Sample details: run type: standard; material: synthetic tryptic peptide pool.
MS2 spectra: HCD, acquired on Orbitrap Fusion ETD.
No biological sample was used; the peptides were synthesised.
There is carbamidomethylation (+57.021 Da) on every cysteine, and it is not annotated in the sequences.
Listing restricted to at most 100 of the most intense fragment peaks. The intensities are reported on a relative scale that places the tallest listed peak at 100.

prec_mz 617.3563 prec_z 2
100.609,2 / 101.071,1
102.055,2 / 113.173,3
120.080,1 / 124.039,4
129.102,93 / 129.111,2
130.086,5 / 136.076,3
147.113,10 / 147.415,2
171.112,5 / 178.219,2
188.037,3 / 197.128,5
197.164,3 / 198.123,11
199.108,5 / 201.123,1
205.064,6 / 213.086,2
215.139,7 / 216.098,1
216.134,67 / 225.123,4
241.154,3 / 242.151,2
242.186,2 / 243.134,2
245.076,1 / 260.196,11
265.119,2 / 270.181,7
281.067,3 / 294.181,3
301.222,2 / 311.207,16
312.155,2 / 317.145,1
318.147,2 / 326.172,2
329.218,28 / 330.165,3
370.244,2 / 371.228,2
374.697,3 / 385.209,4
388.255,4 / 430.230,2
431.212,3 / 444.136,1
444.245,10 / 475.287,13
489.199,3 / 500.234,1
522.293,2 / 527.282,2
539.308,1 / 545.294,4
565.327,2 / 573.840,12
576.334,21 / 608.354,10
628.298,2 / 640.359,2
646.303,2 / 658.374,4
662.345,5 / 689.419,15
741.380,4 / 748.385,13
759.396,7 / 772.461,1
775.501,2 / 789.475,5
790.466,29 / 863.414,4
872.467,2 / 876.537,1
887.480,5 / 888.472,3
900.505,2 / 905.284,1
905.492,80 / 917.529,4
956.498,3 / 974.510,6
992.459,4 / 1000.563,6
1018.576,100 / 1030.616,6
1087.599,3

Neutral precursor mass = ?
1232.698 Da, calculated as (m/z − 1.00728) × 2.

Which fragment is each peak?
147.11 [y1 +K] | 260.20 [y2 +L] | 388.26 [y3 +Q] | 475.29 [y4 +S] | 576.33 [y5 +T] | 689.42 [y6 +L] | 790.47 [y7 +T] | 905.49 [y8 +D] | 1018.58 [y9 +I] | 573.84 [y10(2+) +K] | 216.13 [b2 +SK] | 329.22 [b3 +I] | 444.25 [b4 +D] | 545.29 [b5 +T] | 658.37 [b6 +L] | 974.51 [b9 +TSQ] | 1087.60 [b10 +L] | 129.10 [y1-H2O] | 130.09 [y1-NH3] | 242.19 [y2-H2O] | 370.24 [y3-H2O] | 371.23 [y3-NH3] | 772.46 [y7-H2O] | 887.48 [y8-H2O] | 888.47 [y8-NH3] | 1000.56 [y9-H2O] | 565.33 [y10-NH3(2+)] | 198.12 [b2-H2O] | 199.11 [b2-NH3] | 311.21 [b3-H2O] | 527.28 [b5-H2O] | 956.50 [b9-H2O] | 301.22 [a3] | 608.35 [precursor-H2O(2+)] | 197.13 [int TL-H2O] | 215.14 [int TL] | 216.10 [int SQ] | 242.15 [int QL] | 312.16 [int IDT-H2O] | 317.15 [int TSQ] | 330.17 [int IDT] | 430.23 [int LTSQ] | 431.21 [int DTLT] | 101.07 [Imm-Q]

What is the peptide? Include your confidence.
SKIDTLTSQLK
Conf.: 99%
Close rivals: none close
Looks chimeric with: GM(+15.99)LQSTDLILK [z=2] - 205.06 [b2] | 318.15 [b3] | 789.48 [y7] | 917.53 [y8] | 1030.62 [y9]